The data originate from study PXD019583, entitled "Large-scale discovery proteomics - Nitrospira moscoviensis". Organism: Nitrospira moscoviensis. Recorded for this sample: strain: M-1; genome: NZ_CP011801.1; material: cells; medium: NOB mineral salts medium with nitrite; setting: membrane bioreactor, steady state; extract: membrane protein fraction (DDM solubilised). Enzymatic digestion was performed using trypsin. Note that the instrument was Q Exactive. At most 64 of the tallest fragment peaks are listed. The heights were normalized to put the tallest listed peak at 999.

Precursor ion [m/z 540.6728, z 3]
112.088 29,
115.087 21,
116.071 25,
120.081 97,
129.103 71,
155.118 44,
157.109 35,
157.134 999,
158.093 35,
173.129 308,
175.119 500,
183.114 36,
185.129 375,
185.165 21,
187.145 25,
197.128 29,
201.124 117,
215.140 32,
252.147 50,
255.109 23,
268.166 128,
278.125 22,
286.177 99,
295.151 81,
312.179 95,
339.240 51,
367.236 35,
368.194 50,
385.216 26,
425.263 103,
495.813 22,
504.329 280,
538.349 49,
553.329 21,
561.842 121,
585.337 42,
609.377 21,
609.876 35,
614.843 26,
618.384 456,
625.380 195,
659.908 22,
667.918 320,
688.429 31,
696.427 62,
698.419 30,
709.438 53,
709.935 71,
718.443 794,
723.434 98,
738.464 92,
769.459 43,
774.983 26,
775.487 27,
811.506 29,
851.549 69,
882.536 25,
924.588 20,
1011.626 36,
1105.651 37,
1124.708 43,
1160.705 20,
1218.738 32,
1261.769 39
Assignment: ALTVLDRILSLIHR
Reliability: 99%
Lower-ranked matches: none found
Mass error: +5.1 ppm
Explained intensity: 85%
Cleavages seen: 13 of 13
From protein: Uncharacterized protein (NITMOv2_4574, A0A0K2GK18)
Residues: 110-123
Species: Nitrospira moscoviensis
Precursor neutral mass: 1618.997 Da
Order taken from the database: none
Peak labels: a2 = 157.134, y12++ = 718.443, y1 = 175.119, y10++ = 618.384, b2 = 185.129, y11++ = 667.918, int. TV-CO = 173.129, y8++ = 504.329, y5 = 625.380, b3-H2O = 268.166, y9++ = 561.842, int. TV = 201.124, y3 = 425.263, b3 = 286.177, y2 = 312.179, y6 = 738.464, y2-NH3 = 295.151, y12-NH3++ = 709.935, y7 = 851.549, y12-H2O++ = 709.438, y4 = 538.349, b7 = 769.459, y9-NH3 = 1105.651, int. TV-H2O = 183.114, y1-NH3 = 158.093, b4-H2O = 367.236, y10-NH3++ = 609.876, y1-H2O = 157.109, y10-NH3 = 1218.738, int. LT = 215.140, imm. R-NH3 = 112.088, int. LT-H2O = 197.128, y13++ iso1 = 775.487, y13++ = 774.983, b8 = 882.536, int. LT-CO = 187.145, y8-NH3++ = 495.813, y10-H2O++ = 609.377, y9-NH3++ = 553.329